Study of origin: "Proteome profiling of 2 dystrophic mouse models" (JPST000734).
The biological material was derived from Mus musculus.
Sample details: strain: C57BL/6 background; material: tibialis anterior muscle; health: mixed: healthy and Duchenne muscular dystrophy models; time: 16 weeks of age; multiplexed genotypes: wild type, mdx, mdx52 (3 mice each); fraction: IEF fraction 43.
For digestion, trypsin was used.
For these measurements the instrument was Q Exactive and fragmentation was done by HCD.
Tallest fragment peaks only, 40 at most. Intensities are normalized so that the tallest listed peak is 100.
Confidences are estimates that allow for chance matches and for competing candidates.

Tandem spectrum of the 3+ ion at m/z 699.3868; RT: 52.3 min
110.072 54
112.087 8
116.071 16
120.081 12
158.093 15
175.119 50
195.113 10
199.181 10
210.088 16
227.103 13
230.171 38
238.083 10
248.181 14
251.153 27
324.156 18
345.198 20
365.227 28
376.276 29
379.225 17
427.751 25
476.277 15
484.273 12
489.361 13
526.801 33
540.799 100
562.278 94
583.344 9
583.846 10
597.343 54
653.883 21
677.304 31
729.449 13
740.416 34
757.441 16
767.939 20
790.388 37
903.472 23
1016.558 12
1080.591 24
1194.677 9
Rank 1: [TMT6plex]-DRLE[Methyl]PPELILDANMAR (prob. 90%)
Monoisotopic mass: 2095.1299 Da
Intensity explained: 74%
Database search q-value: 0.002
Observed mass: 2095.139 Da
Peak annotations:
540.80: b7^2+
562.28: y5
597.34: b8^2+
175.12: y1
230.17: whole tag
790.39: y7
740.42: b4-NH3
677.30: y6
251.15: b2^2+
427.75: b5^2+
1080.59: b7
903.47: y8
653.88: b9^2+
767.94: b11^2+
345.20: b1
324.16: int PPE
379.23: b4^2+
757.44: b4
476.28: b6^2+
158.09: y1-NH3
729.45: a4
227.10: int PE
1016.56: y9
484.27: b2-NH3
195.11: int PP
112.09: imm R-NH3